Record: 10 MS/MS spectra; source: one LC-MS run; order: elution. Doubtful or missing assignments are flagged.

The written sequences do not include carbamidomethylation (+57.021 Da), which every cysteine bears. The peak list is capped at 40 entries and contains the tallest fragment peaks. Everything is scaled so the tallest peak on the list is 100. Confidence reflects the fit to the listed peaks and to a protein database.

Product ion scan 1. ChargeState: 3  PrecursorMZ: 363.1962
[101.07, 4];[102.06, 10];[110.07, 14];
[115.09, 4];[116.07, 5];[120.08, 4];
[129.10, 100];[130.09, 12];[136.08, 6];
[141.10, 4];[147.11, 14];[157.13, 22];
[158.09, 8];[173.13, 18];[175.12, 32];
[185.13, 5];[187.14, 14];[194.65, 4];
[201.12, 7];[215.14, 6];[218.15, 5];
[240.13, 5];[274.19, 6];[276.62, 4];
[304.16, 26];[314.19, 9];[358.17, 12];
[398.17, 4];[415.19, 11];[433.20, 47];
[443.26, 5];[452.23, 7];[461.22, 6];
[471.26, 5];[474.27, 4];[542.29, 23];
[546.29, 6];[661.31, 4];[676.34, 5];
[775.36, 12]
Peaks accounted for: y_1 +R = 175.12, y_2 +E = 304.16, y_3 +E = 433.20, y_4 +I = 546.29, y_5 +D = 661.31, y_6 +N = 775.36, y_7++ +K = 452.23, b_2 +AL = 185.13, b_5 +KND = 542.29, y_1-NH3 = 158.09, y_3-H2O = 415.19, a_2 = 157.13, internal KND = 358.17, internal LKND = 471.26, imm. E = 102.06
First choice: ALKNDIEER, 0.99
Bond coverage: 7 of 8

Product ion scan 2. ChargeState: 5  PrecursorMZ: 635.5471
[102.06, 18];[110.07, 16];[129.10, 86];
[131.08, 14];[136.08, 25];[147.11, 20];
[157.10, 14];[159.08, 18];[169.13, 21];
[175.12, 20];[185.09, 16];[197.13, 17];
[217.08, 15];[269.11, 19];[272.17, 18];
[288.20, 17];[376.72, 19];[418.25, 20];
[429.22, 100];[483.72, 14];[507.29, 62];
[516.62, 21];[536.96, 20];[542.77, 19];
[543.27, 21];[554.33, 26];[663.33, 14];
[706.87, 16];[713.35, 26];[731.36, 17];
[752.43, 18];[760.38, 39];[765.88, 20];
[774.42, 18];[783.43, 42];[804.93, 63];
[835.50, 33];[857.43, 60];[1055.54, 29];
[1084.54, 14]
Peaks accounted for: y_1 +K = 147.11, y_7 = 663.33, y_8 +P = 760.38, y_9 +P = 857.43, y_9++ = 429.22, y_11 +PT = 1055.54, y_14++ +TKQ = 706.87, y_16++ +PV = 804.93, y_16+++ = 536.96, b_2 +ES = 217.08, b_7 = 731.36, b_15++ = 783.43, y_1-H2O = 129.10, b_7-H2O = 713.35, b_15-H2O++ = 774.42, a_1 = 102.06, internal AS-CO = 131.08, internal PS-CO = 157.10, internal AS = 159.08, internal PV-CO = 169.13, internal PS = 185.09, internal PV = 197.13, internal PVTKQ = 554.33
First choice: ESDASKIPGKKVEPVPVTKQPTPPSEAAASK, 0.90
Bond coverage: 9 of 30

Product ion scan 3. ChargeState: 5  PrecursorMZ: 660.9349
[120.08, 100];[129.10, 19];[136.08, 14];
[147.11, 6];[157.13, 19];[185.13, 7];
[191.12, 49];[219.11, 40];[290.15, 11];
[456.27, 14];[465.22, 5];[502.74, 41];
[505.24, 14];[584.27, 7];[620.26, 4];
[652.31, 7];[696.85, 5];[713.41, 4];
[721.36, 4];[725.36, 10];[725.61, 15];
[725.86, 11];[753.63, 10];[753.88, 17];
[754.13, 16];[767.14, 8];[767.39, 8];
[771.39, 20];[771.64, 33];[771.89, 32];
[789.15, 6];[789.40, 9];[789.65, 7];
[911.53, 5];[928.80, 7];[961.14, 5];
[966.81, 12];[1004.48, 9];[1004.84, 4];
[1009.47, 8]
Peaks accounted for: y_1 +K = 147.11, y_8 = 911.53, y_8++ = 456.27, y_12++ = 713.41, y_24+++ = 966.81, b_2 +FA = 219.11, b_3 +A = 290.15, y_1-H2O = 129.10, a_2 = 191.12, imm. F = 120.08
First choice: FAALDNEEEDKEEEIIKEKEPPKQGKEK, 0.60

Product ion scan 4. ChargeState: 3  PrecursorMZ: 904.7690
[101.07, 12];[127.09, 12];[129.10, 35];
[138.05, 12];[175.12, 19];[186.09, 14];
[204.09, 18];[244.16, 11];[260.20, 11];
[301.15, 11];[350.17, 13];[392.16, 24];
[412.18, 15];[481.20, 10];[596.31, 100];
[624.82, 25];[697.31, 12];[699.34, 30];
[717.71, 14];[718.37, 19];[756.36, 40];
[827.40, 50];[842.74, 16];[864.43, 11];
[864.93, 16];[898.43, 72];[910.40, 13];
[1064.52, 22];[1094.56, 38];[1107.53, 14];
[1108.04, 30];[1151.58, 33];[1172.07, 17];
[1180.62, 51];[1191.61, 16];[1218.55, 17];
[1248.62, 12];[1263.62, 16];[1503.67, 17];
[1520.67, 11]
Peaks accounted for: y_1 +R = 175.12, y_7 = 699.34, y_7++ = 350.17, y_8 +G = 756.36, y_9 +A = 827.40, y_12 +PGL = 1094.56, y_13 +P = 1191.61, y_13++ = 596.31, y_14 +G = 1248.62, y_14++ = 624.82, y_19++ = 864.43, y_24++ = 1107.53, y_28++ = 1263.62, y_28+++ = 842.74, b_2 +QG = 186.09, b_6-NH3 = 481.20, b_10-NH3 = 910.40, b_14-NH3 = 1218.55, b_17-NH3 = 1503.67, a_1 = 101.07, precursor-H2O+++ = 898.43, y_19++ isotope = 864.93, y_24++ isotope = 1108.04
First choice: QGPSGASGERGPPGPMGPPGLAGPPGESGR as its M+1 isotope, 0.90
Bond coverage: 10 of 29

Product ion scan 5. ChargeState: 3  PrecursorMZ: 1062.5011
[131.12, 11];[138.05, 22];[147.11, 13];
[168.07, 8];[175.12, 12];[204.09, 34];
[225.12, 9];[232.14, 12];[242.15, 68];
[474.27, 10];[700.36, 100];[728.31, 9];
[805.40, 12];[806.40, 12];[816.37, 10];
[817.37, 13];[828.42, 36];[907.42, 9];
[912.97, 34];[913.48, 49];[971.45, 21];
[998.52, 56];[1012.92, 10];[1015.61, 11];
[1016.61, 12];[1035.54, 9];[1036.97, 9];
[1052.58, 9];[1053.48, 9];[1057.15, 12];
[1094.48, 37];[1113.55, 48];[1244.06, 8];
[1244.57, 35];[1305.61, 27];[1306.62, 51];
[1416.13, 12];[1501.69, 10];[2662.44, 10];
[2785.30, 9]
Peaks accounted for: y_1 +R = 175.12, y_2 +G = 232.14, y_4 +EI = 474.27, y_6 +PE = 700.36, y_7 +Q = 828.42, y_9 +GI = 998.52, y_10 +N(deam) = 1113.55, y_26++ = 1416.13, b_2 +IQ = 242.15, b_17++ = 907.42, b_18++ +Q = 971.45, b_19++ +M = 1036.97, b_20++ +N(deam) = 1094.48, b_2-NH3 = 225.12
First choice: IQLGKDNQHQGSYSEGAQMN(deam)GIQPEEIGR, 0.90
Bond coverage: 11 of 28

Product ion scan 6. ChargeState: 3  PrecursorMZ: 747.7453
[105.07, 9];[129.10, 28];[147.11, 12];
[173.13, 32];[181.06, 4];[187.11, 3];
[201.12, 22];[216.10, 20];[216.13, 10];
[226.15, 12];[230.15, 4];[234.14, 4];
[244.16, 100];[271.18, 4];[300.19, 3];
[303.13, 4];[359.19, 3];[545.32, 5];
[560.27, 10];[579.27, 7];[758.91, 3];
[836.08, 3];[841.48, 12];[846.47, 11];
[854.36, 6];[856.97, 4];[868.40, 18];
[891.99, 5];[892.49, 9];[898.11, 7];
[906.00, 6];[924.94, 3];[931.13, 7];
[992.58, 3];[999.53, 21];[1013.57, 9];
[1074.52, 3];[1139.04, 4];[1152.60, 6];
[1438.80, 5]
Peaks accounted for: y_1 +K = 147.11, y_2 +P = 244.16, y_3 +D = 359.19, y_10 = 992.58, y_11++ +P = 545.32, y_16++ = 841.48, y_17++ +E = 906.00, y_19++ +SK = 1013.57, b_2 +SQ = 216.10, b_3 +S = 303.13, b_5 +KE = 560.27, b_10 = 1152.60, b_14++ = 758.91, b_16++ +PV = 856.97, b_17++ +A = 892.49, b_19++ +VD = 999.53, y_1-H2O = 129.10, y_2-H2O = 226.15, internal SK = 216.13
First choice: SQSKEPERPLPPLGPVAVDPK, 0.99
Bond coverage: 12 of 20

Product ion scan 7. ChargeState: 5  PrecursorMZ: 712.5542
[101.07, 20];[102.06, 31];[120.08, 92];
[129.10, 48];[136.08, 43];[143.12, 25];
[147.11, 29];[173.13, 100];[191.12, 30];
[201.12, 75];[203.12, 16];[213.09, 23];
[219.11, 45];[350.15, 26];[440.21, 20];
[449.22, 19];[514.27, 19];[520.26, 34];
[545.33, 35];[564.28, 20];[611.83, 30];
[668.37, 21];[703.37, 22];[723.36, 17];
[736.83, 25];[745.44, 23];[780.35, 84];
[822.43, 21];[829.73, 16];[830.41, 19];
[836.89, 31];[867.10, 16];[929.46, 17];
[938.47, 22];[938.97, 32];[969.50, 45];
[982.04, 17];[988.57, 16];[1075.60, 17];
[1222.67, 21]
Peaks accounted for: y_1 +K = 147.11, y_10++ = 564.28, y_13++ +SEE = 736.83, y_14++ +S = 780.35, y_15++ +I = 836.89, y_24+++ = 867.10, b_2 +FA = 219.11, b_3 +M = 350.15, b_4 +V = 449.22, b_5 +A = 520.26, b_16++ = 830.41, y_1-H2O = 129.10, a_2 = 191.12, internal PDVQ = 440.21, imm. Q = 101.07, imm. E = 102.06, imm. F = 120.08
First choice: FAMVAPDVQIEDGKGTILISSEEGETEANNHKK as its M+1 isotope, 0.90
Bond coverage: 11 of 32

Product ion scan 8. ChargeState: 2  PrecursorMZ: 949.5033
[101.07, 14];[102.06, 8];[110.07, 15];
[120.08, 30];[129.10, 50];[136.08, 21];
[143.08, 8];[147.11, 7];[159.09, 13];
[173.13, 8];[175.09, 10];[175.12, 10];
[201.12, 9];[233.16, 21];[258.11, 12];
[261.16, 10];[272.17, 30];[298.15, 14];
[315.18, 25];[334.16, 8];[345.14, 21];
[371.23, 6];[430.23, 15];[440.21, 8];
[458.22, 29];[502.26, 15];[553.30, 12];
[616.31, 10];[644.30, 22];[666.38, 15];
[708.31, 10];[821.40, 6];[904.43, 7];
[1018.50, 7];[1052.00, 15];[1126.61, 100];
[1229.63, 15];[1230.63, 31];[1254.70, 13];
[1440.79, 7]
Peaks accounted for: y_1 +R = 175.12, y_2 +P = 272.17, y_4 +TE = 502.26, y_10 = 1126.61, y_11 +K = 1254.70, y_12 +W = 1440.79, b_2 +AA = 143.08, b_4 +SD = 345.14, b_5 +I = 458.22, b_6 +W = 644.30, b_5-H2O = 440.21, a_5 = 430.23, a_6 = 616.31, internal LS-CO = 173.13, internal LS = 201.12, internal WK = 315.18, imm. E = 102.06, imm. W = 159.09
First choice: AASDIWKPVLSIDTEPR, 0.99
Bond coverage: 8 of 16

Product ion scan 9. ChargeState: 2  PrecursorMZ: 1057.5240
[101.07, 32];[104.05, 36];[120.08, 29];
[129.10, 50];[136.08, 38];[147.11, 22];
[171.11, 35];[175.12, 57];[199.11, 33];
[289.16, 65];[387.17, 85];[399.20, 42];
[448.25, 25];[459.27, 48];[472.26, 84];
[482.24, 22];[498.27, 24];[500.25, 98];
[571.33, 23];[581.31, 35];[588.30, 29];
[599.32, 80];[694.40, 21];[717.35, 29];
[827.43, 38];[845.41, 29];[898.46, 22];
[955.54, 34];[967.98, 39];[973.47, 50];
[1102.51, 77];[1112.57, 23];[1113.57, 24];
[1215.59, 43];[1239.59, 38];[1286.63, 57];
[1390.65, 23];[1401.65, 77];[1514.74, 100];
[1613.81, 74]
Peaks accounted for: y_1 +R = 175.12, y_2 +N = 289.16, y_4 +GI = 459.27, y_5 +E = 588.30, y_6 +E = 717.35, y_7 +Q = 845.41, y_8 +Q = 973.47, y_9 +E = 1102.51, y_10 +L = 1215.59, y_11 +A = 1286.63, y_12 +D = 1401.65, y_13 +L = 1514.74, y_14 +V = 1613.81, b_2 +TP = 199.11, b_4 +MG = 387.17, b_5 +I = 500.25, b_6 +V = 599.32, b_8 +LD = 827.43, b_9 +A = 898.46, b_5-H2O = 482.24, b_6-H2O = 581.31, b_7-H2O = 694.40, a_2 = 171.11, a_5 = 472.26, a_6 = 571.33, internal PMGI = 399.20, internal PMGIV = 498.27, imm. Q = 101.07, imm. M = 104.05
First choice: TPMGIVLDALEQQEEGINR as its M+1 isotope, 0.90
Bond coverage: 15 of 18

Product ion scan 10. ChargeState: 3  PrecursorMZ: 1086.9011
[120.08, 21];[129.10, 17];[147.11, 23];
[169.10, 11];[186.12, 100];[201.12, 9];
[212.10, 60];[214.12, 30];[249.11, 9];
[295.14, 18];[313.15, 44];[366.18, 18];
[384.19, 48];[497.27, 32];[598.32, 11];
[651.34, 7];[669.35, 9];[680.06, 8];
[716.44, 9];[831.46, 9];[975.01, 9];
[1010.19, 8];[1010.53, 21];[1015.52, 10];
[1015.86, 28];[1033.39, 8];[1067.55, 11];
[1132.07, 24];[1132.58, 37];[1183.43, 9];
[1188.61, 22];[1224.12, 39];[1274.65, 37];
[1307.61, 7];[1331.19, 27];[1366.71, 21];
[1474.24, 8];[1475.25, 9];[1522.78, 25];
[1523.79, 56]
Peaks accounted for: y_1 +K = 147.11, y_7 = 716.44, y_8 +D = 831.46, y_19++ = 975.01, y_20++ +A = 1010.53, y_21++ +N = 1067.55, y_22++ +E = 1132.07, y_23++ +L = 1188.61, y_24++ +A = 1224.12, y_25++ +T = 1274.65, y_26++ +L = 1331.19, y_27++ +A = 1366.71, y_29++ +NT = 1474.24, y_30++ +P = 1522.78, y_30+++ = 1015.52, b_2 +NV = 214.12, y_1-H2O = 129.10, a_2 = 186.12, internal SI = 201.12, internal PN = 212.10, internal PNT-H2O = 295.14, internal PNT = 313.15, internal PNTA = 384.19, internal PNTAL = 497.27, internal PNTALT = 598.32, y_30+++ isotope = 1015.86, y_22++ isotope = 1132.58
First choice: NVPNTALTALENASILTSSLTAEDDRGGSVIK as its M+1 isotope, 0.90
Bond coverage: 14 of 31

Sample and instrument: The sample was obtained from Homo sapiens. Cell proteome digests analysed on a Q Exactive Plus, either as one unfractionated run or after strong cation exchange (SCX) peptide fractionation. Sample conditions: method: strong cation exchange fractionation; extract: strong cation exchange peptide fraction; fraction: SCX fraction 5. Cleavage enzyme: trypsin. Method used for fragmentation: HCD.